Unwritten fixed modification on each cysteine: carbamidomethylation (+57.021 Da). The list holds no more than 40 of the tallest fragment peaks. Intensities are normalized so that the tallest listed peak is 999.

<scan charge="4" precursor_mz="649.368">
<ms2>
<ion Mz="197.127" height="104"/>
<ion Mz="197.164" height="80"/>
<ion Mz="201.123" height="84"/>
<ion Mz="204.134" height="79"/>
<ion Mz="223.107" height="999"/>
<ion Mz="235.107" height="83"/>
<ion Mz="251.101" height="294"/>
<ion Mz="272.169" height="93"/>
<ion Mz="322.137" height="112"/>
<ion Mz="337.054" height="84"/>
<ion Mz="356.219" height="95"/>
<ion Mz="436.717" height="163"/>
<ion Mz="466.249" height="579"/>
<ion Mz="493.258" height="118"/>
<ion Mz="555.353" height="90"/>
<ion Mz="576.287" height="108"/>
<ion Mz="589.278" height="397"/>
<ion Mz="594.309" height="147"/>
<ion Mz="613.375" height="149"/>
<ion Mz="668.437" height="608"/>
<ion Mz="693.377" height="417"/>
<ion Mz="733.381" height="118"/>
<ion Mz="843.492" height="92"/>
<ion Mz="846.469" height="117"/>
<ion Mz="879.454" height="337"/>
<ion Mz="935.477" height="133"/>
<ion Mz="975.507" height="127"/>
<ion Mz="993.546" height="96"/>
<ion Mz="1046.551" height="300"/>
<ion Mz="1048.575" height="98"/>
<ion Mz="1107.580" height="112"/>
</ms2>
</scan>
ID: KEILALPPTGPGSLLDLWVQPHGR (90%)
Modified residues: none | Monoisotopic mass: 2593.4380 Da | Backbone bonds with an ion: 7 of 23 | Neutral mass: 2593.443 Da | Order taken from the database: K1-A5, P7-L15, D16-L17, P21-R24
Matched peaks: y4 at 466.249 | y5 at 594.309 | y6 at 693.377 | y7 at 879.454 | y9 at 1107.580 | b5 at 555.353 | b6 at 668.437 | y8-NH3 at 975.507 | internal EIL at 356.219

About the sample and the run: The sample was digested using trypsin.